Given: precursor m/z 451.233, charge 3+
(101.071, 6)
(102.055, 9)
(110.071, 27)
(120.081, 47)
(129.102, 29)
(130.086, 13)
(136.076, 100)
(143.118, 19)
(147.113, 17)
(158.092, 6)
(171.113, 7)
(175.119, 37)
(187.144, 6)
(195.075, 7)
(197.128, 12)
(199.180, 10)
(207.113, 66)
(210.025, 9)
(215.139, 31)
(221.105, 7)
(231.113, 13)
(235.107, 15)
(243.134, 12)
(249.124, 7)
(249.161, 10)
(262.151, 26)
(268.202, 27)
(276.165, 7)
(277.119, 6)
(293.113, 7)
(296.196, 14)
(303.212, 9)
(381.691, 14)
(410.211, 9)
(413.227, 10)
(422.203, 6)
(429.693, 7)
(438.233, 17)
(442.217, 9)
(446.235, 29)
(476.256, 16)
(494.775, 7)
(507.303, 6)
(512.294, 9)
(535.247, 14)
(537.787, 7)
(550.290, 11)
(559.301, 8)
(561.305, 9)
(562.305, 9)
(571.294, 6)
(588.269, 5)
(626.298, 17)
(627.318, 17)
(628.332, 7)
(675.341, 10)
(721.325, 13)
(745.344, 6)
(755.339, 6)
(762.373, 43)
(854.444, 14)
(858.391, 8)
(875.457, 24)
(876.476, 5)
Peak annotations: [(175.119, "y1"), (303.212, "y2"), (561.305, "y4"), (675.341, "y5"), (762.373, "y6"), (381.691, "y6^2"), (875.457, "y7"), (438.233, "y7^2"), (494.775, "y8^2"), (559.301, "y9^2"), (235.107, "b2"), (158.092, "y1-NH3"), (745.344, "y6-NH3"), (550.290, "y9-H2O^2"), (207.113, "a2"), (102.055, "immonium E"), (136.076, "immonium Y")]
Candidates, best first:
* AYEILSNEEKR, very strong
Modified residues: none
Molecular formula: C58H94N16O21
Matched intensity: 39%
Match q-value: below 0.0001
Taxon: Mus musculus
Measured neutral mass: 1350.677 Da
Order not fixed by the main ion series: A1-Y2

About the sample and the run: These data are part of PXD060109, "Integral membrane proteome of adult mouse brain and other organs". Sample source (organism): Mus musculus. Experimental condition: genotype: wild type; material: forebrain; extract: integral membrane fraction (carbonate-extracted); time: adult. Cleaved with trypsin.